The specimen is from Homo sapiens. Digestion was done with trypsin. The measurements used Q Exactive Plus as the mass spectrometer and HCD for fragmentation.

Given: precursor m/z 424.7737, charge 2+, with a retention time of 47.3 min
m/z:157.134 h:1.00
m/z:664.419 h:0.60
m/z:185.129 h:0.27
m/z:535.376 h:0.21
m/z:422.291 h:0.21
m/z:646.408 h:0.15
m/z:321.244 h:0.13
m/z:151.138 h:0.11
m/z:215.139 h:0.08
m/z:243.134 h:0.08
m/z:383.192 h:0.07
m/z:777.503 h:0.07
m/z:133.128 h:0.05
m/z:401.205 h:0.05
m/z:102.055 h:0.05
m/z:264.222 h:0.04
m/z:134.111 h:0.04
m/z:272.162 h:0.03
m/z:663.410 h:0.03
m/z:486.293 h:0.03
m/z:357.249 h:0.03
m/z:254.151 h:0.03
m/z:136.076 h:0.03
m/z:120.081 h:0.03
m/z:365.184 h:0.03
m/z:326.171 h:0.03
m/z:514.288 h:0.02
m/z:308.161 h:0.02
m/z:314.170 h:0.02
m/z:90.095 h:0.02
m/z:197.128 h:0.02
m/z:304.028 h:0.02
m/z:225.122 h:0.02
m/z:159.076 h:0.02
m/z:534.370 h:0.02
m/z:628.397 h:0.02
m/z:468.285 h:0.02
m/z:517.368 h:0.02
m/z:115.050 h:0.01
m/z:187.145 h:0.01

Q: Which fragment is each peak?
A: 102.06 = imm E | 133.13 = y1-H2O | 134.11 = y1-NH3 | 151.14 = y1 | 157.13 = a2 | 159.08 = TG internal | 185.13 = b2 | 187.15 = LT-CO internal | 197.13 = LT-H2O internal | 215.14 = LT internal | 225.12 = LE-H2O internal | 243.13 = LE internal | 254.15 = LTG-H2O internal | 264.22 = y2 | 272.16 = LTG internal | 314.17 = b3 | 321.24 = y3 | 401.21 = ELTG internal | 422.29 = y4 | 517.37 = y5-H2O | 535.38 = y5 | 646.41 = y6-H2O | 664.42 = y6 | 777.50 = y7

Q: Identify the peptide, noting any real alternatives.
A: ALELTGLK(+4.03)
Est. probability: 0.99

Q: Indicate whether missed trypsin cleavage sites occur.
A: No missed cleavages.

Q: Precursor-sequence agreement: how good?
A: The calculated m/z comes out at 424.7731, for an error of +1.4 ppm.